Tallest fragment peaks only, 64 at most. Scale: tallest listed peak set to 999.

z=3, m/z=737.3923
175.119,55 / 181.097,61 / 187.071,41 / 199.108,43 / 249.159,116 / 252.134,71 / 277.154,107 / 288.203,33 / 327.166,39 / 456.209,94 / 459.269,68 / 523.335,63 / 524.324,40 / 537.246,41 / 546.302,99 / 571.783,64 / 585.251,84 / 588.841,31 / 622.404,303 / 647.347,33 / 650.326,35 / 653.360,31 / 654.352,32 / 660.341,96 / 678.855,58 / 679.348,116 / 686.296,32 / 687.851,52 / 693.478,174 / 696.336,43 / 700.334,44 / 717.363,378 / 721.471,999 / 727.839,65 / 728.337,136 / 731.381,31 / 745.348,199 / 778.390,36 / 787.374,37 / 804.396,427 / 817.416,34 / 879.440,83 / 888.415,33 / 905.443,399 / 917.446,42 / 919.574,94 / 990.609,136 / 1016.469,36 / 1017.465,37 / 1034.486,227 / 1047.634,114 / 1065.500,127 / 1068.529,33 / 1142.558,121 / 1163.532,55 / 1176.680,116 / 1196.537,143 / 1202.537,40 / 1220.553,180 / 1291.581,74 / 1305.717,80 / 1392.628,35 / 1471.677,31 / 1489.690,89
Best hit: VRGPIVVPTAGEETSGNSGNLR, 99%
Mods: none | Elemental formula: C92H156N30O33 | Precursor error: +4.5 ppm | Protein match: Cytosolic carboxypeptidase 1 (AGTPBP1, Q9UPW5) | Neutral mass: 2209.155 Da | Order not shown by the fragments: V1-I5, G19-N20
Labelled peaks: y1 at 175.119, int PT-H2O at 181.097, int GE at 187.071, int PT at 199.108, y2 at 288.203, int PTAG at 327.166, int PTAGE at 456.209, y4 at 459.269, b5 at 523.335, b11++ at 524.324, y5 at 546.302, int PTAGEE at 585.251, b12++ at 588.841, b6 at 622.404, b13++ at 653.360, y6 at 660.341, a7 at 693.478, y7-NH3 at 700.334, y7 at 717.363, b7 at 721.471, precursor-H2O+++ at 731.381, y15++ at 745.348, y8-NH3 at 787.374, y8 at 804.396, y9-NH3 at 888.415, y9 at 905.443, b9 at 919.574, b10 at 990.609, y10-H2O at 1016.469, y10-NH3 at 1017.465, y10 at 1034.486, b11 at 1047.634, y11 at 1163.532, b12 at 1176.680, y12-H2O at 1202.537, y12 at 1220.553, y13 at 1291.581, b13 at 1305.717, y14 at 1392.628, y15-H2O at 1471.677, y15 at 1489.690

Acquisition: Sample organism: Homo sapiens. Enzyme: trypsin. These are HCD spectra.